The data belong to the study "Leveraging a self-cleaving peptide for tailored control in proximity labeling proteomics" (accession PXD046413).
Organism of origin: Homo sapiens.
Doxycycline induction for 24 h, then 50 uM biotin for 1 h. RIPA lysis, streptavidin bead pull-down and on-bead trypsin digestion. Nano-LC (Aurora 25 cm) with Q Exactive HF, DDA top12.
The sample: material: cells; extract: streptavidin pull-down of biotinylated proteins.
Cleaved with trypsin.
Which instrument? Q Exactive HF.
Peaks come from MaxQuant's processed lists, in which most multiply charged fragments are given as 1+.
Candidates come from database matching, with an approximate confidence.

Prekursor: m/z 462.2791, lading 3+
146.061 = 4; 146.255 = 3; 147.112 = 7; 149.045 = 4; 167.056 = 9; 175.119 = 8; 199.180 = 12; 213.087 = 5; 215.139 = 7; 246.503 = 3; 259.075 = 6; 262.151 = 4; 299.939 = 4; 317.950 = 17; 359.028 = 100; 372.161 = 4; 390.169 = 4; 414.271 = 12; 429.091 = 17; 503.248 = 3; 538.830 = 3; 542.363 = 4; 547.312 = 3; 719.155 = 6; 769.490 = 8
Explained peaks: 147.112 -> y1+, 414.271 -> y4+, 542.363 -> y5+, 769.490 -> y7+, 503.248 -> b4+, 199.180 -> a2+
Possible sequences: {"LLEM[+15.9949]ILNKPGLK": 0.90}
Elemental formula: C63H113N15O17S | Monoisotopic mass: 1383.8160 Da | Precursor mass error: -0.4 ppm | Matched intensity: 18% | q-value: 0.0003 | From protein: Aldo-keto reductase family 1 member C2 (AKR1C2, P52895) | Location: 172-183 | Precursor neutral mass: 1383.815 Da | Order taken from the database: L1-M4, L6-N7, P9-L11